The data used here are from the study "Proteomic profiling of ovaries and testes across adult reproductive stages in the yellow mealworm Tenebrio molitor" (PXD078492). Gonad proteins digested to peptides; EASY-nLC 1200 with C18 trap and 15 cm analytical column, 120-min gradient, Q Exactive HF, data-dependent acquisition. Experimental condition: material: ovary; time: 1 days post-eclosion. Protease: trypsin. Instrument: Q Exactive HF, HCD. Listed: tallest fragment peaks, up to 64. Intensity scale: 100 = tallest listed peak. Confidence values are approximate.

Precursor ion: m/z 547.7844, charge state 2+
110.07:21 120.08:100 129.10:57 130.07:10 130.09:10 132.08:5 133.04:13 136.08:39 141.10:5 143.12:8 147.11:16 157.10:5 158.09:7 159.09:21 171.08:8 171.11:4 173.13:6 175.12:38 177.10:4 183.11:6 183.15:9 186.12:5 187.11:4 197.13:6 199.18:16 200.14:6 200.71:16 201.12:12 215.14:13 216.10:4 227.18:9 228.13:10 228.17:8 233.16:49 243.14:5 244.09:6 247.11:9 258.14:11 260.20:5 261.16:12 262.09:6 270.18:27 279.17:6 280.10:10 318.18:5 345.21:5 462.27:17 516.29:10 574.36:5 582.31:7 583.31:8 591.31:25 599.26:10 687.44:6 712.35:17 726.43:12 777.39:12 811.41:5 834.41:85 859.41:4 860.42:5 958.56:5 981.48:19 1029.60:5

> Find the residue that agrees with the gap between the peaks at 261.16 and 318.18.
The peaks are 57.02 apart, matching glycine (G) with residue mass 57.02.

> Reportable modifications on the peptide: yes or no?
None.

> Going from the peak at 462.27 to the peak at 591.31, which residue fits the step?
It works out to 129.04, which fits glutamate (E) (residue mass 129.04).

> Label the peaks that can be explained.
175.12 = y(1), 462.27 = y(4), 591.31 = y(5), 777.39 = y(6), 834.41 = y(7), 981.48 = y(8), 261.16 = b(2), 318.18 = b(3), 158.09 = y(1)-NH3, 233.16 = a(2), 173.13 = SL-CO internal, 183.11 = SL-H2O internal, 201.12 = SL internal, 120.08 = Imm-F, 159.09 = Imm-W

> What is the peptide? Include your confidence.
LFGWESSLR
P(correct): 0.99
Probably mixed in: SGLINEAGDVLADKIK, charge 3, m/z 548.31; its peaks: 147.11 = y(1), 258.14 = b(3), 260.20 = y(2), 687.44 = y(6), 958.56 = y(9), 1029.60 = y(10)